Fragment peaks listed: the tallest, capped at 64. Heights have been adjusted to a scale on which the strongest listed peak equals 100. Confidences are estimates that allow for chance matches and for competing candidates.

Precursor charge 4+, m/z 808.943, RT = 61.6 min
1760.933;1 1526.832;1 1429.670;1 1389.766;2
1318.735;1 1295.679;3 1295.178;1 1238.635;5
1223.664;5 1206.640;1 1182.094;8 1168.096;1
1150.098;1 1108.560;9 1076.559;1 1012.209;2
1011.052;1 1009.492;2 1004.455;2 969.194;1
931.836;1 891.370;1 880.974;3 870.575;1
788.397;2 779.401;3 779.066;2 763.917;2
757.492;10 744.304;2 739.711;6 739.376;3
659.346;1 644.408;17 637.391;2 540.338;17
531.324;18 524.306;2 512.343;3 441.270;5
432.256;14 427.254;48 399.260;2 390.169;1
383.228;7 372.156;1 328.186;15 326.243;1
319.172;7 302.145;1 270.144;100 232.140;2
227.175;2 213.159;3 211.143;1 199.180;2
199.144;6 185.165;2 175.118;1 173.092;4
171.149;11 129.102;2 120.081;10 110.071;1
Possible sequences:
1. VVELM[+15.9949]AKPNTLFLPHHADADFLLLVLSGR: high
PTMs: oxidation on M5; Calculated mass: 3231.7478 Da; Share of listed intensity explained: 49%; Cleavages seen: 19 of 28; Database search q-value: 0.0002; From protein: Cupin type-1 domain-containing protein (GLYMA_10G246500, A0A0R0HYM3); Position in protein: 232-260; Protein's organism: Glycine max
Fragment ions:
175.12: y1
232.14: y2
319.17: y3
432.26: y4
531.32: y5
644.41: y6
757.49: y7
870.58: y8
1318.74: y12
1389.77: y13
1526.83: y14
763.92: y14²⁺
1760.93: y16
880.97: y16²⁺
1011.05: y18²⁺
1223.66: y22²⁺
969.19: y26³⁺
1012.21: y27³⁺
199.14: b2
328.19: b3
441.27: b4
659.35: b6
1108.56: b20²⁺
739.38: b20³⁺
1182.09: b21²⁺
788.40: b21³⁺
1238.64: b22²⁺
1295.18: b23²⁺
302.15: y3-NH3
524.31: b5-CH4SO
171.15: a2
185.17: internal LV-CO
199.18: internal LL-CO
211.14: internal LP
213.16: internal LV
227.18: internal LL
326.24: internal LLV
372.16: internal ELM[+15.9949]-H2O
390.17: internal ELM[+15.9949]
110.07: imm(H)
120.08: imm(F)
739.71: b20³⁺+i
1295.68: b23²⁺+i

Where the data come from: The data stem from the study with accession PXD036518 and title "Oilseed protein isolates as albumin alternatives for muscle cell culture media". Sample details: organism: Glycine max; material: soybean protein isolate; extract: alkaline extraction, acid precipitation, soluble at pH 7.2, ultrafiltration 3 kDa. Proteolytic enzyme: trypsin. Fragment spectra were generated by HCD and measured on Orbitrap Exploris 480.